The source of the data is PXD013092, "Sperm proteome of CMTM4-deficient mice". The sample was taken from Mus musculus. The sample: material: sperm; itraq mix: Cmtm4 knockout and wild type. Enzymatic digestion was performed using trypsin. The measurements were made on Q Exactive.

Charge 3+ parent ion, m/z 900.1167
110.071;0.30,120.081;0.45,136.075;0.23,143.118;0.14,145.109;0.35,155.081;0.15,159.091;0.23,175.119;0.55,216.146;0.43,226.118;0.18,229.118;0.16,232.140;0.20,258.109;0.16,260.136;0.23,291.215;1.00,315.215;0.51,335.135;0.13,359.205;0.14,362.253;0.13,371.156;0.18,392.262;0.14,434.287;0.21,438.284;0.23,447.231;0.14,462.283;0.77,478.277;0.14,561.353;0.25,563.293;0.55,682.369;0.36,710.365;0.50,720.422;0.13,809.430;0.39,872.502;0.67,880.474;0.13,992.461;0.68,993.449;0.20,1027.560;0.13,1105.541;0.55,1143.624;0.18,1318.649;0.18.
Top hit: [+144.1021]-DVFGFVAGSDQLNVISC[+57.0215]QGLSQGR (99%)
Modifications: an iTRAQ 4-plex tag on the N-terminus and carbamidomethylation on C17; Chemical formula: C113[13C]3H184N33[15N]O38S; Theoretical neutral mass: 2697.3302 Da; Intensity explained: 45%; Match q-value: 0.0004; Protein: Collagen alpha-1(VI) chain (Col6a1, Q04857); Protein's organism: Mus musculus; Residues whose order the peaks leave open: F3-G4, G8-L12, N13-V14, S16-L20, S21-Q22
Interpreted peaks: 120.081 F immonium | 145.109 whole tag | 175.119 y1 | 232.140 y2 | 260.136 b1 | 359.205 b2 | 447.231 y4 | 478.277 a3 | 563.293 b4 | 682.369 a5 | 710.365 b5 | 809.430 b6 | 880.474 b7 | 992.461 y9 | 1105.541 y10 | 1318.649 y12